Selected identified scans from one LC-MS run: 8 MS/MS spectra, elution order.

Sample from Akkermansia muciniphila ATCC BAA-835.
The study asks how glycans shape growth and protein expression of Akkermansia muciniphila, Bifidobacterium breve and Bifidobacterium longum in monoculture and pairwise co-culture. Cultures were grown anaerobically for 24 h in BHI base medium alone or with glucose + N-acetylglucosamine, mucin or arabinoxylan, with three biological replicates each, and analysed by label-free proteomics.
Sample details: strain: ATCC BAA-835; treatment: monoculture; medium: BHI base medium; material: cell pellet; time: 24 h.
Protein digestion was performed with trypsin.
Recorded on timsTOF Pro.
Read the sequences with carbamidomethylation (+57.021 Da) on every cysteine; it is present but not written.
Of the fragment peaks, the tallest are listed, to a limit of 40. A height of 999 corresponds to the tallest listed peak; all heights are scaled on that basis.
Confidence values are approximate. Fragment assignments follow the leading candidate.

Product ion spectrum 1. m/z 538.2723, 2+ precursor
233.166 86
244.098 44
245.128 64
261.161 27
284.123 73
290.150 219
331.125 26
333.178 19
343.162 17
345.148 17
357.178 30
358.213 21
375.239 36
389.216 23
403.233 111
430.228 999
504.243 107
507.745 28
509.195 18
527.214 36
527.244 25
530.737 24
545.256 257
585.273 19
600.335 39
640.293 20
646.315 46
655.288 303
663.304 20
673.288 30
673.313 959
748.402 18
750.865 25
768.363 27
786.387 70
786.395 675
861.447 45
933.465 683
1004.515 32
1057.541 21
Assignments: 333.178 -> y(3), 430.228 -> y(4), 545.256 -> y(5), 673.313 -> y(6), 786.395 -> y(7), 933.465 -> y(8), 1004.515 -> y(9), 290.150 -> b(3), 403.233 -> b(4), 646.315 -> b(6), 527.244 -> y(5)-18, 375.239 -> a(4), 233.166 -> int. FL-28, 261.161 -> int. FL, 284.123 -> int. PGE, 357.178 -> int. LQD, 389.216 -> int. FLQ, 504.243 -> int. FLQD
Proposed sequence: AAFLQDPGEK
Reliability: 0.99
Not ruled out: none
Measured neutral mass: 1074.530 Da

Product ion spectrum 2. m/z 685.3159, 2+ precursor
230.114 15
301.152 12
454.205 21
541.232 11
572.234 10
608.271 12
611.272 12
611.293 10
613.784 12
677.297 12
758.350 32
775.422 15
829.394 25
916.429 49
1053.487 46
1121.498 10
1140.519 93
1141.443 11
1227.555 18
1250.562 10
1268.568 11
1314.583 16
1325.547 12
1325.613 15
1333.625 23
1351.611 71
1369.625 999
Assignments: 611.293 -> y(4), 758.350 -> y(5), 829.394 -> y(6), 916.429 -> y(7), 1053.487 -> y(8), 1140.519 -> y(9), 1268.568 -> y(10), 230.114 -> b(2), 454.205 -> b(4), 541.232 -> b(5), 1250.562 -> y(10)-18, 1369.625 -> p
Proposed sequence: TQSHSAFSWYR
Reliability: 0.99
Not ruled out: none
Measured neutral mass: 1368.617 Da

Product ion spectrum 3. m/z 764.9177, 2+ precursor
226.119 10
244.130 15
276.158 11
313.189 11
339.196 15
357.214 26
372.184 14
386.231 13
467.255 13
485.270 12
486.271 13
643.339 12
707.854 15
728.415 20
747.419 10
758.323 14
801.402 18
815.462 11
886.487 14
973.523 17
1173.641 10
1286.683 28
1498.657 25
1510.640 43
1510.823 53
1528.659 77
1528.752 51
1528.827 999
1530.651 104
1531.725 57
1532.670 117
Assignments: 815.462 -> y(7), 886.487 -> y(8), 973.523 -> y(9), 244.130 -> b(2), 357.214 -> b(3), 485.270 -> b(5), 643.339 -> b(7), 801.402 -> b(9), 226.119 -> b(2)-18, 339.196 -> b(3)-18, 467.255 -> b(5)-18, 1528.827 -> p
Proposed sequence: DKLGAASASPLETLR
Reliability: 0.90
Not ruled out: none
Measured neutral mass: 1527.821 Da

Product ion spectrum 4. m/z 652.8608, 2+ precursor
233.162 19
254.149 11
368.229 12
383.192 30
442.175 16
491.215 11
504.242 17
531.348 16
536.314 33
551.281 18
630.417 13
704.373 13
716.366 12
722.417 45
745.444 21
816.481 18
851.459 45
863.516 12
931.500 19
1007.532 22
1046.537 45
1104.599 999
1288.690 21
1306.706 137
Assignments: 536.314 -> y(4), 722.417 -> y(6), 851.459 -> y(7), 1104.599 -> y(10), 254.149 -> int. VPG, 383.192 -> int. PGVE
Proposed sequence: TVPGVESVFLTR
Reliability: 0.90
Not ruled out: none
Measured neutral mass: 1303.707 Da
Another precursor seems to contribute: FLDDADVALSLK, charge 2, m/z 653.85; its peaks: 491.215 -> b(4), 531.348 -> y(5), 630.417 -> y(6), 745.444 -> y(7), 816.481 -> y(8), 931.500 -> y(9), 1046.537 -> y(10)

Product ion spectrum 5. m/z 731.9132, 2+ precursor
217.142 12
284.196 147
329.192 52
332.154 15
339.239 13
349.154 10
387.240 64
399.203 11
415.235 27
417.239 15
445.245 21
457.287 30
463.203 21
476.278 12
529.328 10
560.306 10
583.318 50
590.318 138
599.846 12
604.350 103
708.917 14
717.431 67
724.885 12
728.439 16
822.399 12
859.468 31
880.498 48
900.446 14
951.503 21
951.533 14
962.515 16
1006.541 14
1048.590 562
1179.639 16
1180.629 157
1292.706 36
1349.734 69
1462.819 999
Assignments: 329.192 -> y(3), 457.287 -> y(4), 604.350 -> y(5), 717.431 -> y(6), 880.498 -> y(7), 951.533 -> y(8), 476.278 -> y(8)^2, 1048.590 -> y(9), 1179.639 -> y(10), 590.318 -> y(10)^2, 1292.706 -> y(11), 1349.734 -> y(12), 284.196 -> b(3), 415.235 -> b(4), 583.318 -> b(6), 859.468 -> b(8), 1006.541 -> b(9), 387.240 -> a(4), 1462.819 -> p, 399.203 -> int. GIMP, 445.245 -> int. PAYI
Proposed sequence: IGIMPAYIFKPGR
Reliability: 0.99
Not ruled out: none
Measured neutral mass: 1461.812 Da

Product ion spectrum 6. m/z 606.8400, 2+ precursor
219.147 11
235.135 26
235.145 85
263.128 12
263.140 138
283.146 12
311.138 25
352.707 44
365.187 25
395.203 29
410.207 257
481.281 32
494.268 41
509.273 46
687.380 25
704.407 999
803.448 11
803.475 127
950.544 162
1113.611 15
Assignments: 395.203 -> y(3), 494.268 -> y(4), 704.407 -> y(6), 352.707 -> y(6)^2, 803.475 -> y(7), 950.544 -> y(8), 1113.611 -> y(9), 263.140 -> b(2), 410.207 -> b(3), 509.273 -> b(4), 687.380 -> y(6)-17, 235.145 -> a(2), 481.281 -> a(4), 283.146 -> int. YF-28, 311.138 -> int. YF
Proposed sequence: VYFVPLVYGR
Reliability: 0.99
Not ruled out: none
Measured neutral mass: 1211.665 Da

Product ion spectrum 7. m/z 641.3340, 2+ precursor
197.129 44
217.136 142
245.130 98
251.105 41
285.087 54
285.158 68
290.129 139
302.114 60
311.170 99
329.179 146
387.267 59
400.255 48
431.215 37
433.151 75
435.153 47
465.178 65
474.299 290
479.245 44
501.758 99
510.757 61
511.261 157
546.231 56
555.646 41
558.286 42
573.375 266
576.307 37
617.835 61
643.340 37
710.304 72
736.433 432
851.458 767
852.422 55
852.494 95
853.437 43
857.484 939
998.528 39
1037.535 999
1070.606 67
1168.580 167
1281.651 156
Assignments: 387.267 -> y(3), 474.299 -> y(4), 573.375 -> y(5), 736.433 -> y(6), 851.458 -> y(7), 1037.535 -> y(8), 1168.580 -> y(9), 245.130 -> b(2), 431.215 -> b(3), 546.231 -> b(4), 510.757 -> y(8)-17^2, 217.136 -> a(2), 1281.651 -> p, 302.114 -> int. WD, 433.151 -> int. MWD
Proposed sequence: LMWDYVSIVR
Reliability: 0.99
Not ruled out: none
Measured neutral mass: 1280.653 Da

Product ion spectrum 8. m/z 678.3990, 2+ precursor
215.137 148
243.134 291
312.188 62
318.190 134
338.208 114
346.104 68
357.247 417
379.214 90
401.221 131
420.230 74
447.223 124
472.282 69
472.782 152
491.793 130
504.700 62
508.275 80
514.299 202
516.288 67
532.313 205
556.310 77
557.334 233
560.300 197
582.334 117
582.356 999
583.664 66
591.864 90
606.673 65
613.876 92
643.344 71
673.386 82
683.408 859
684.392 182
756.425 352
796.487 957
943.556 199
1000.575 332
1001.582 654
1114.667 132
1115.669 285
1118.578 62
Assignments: 357.247 -> y(3), 582.356 -> y(5), 683.408 -> y(6), 796.487 -> y(7), 943.556 -> y(8), 472.282 -> y(8)^2, 1000.575 -> y(9), 557.334 -> y(10)^2, 613.876 -> y(11)^2, 243.134 -> b(2), 560.300 -> b(5), 673.386 -> b(6), 338.208 -> b(3)-18, 756.425 -> b(7)-18, 215.137 -> a(2), 532.313 -> a(5), 312.188 -> int. LTP
Proposed sequence: EILGFLTPQPLK
Reliability: 0.99
Not ruled out: none
Measured neutral mass: 1354.783 Da